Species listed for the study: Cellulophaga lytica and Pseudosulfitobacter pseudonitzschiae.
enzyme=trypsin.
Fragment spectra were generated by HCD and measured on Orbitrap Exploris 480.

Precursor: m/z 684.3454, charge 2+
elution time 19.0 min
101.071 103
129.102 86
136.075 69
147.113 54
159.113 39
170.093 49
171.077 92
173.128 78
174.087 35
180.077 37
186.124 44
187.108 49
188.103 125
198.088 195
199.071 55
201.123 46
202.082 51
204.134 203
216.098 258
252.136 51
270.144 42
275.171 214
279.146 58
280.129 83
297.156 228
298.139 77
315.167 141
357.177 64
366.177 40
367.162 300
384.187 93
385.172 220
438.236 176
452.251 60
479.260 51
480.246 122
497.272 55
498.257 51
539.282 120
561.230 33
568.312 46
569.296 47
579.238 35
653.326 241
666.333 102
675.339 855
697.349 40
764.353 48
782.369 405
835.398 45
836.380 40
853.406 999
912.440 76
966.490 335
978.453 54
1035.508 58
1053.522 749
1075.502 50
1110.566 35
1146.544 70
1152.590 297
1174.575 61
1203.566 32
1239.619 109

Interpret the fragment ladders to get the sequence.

The neutral mass of the precursor (m/z 684.3454, 2+) is 1366.676 Da.

y ions read from the C-terminal end; the starting point is water plus a proton (19.018):
y1 147.113: +128.095 = K
y2 204.134: +57.021 = G
y3 275.171: +71.037 = A
y4 438.236: +163.065 = Y
y5 539.282: +101.046 = T
y6 653.326: +114.044 = N
y7 782.369: +129.043 = E
y8 853.406: +71.037 = A
y9 966.490: +113.084 = L/I
y10 1053.522: +87.032 = S
y11 1152.590: +99.068 = V
y12 1239.619: +87.029 = S
Spacing between the final y ion and MH+: 128.06 = Q

b series, N-terminal residue first, counted from a proton (1.007):
b2 216.098: +215.091 = a gap consistent with N + T, or Q + S
b3 315.167: +99.069 = V

Match: QSVSLAENTYAGK, calculated mass 1366.673 Da. Telling L from I takes more than these masses.

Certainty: high, 99%
Fragment matches: y1 147.113, y2 204.134, y3 275.171, y4 438.236, y5 539.282, y6 653.326, y7 782.369, y8 853.406, y9 966.490, y10 1053.522, y11 1152.590, y12 1239.619, b2 216.098, b3 315.167, y1-H2O 129.102, y2-H2O 186.124, y2-NH3 187.108, y7-H2O 764.353, y8-H2O 835.398, y8-NH3 836.380, y10-H2O 1035.508, b2-H2O 198.088, b2-NH3 199.071, b3-H2O 297.156, b3-NH3 298.139, b4-H2O 384.187, b4-NH3 385.172, b5-H2O 497.272, b5-NH3 498.257, b6-H2O 568.312, b6-NH3 569.296, b7-H2O 697.349, b9-H2O 912.440, b10-H2O 1075.502, b11-H2O 1146.544, b12-H2O 1203.566, a1 101.071, a2 188.103, parent-H2O^2+ 675.339, int(SL-CO) 173.128, int(SL) 201.123, Y immonium 136.075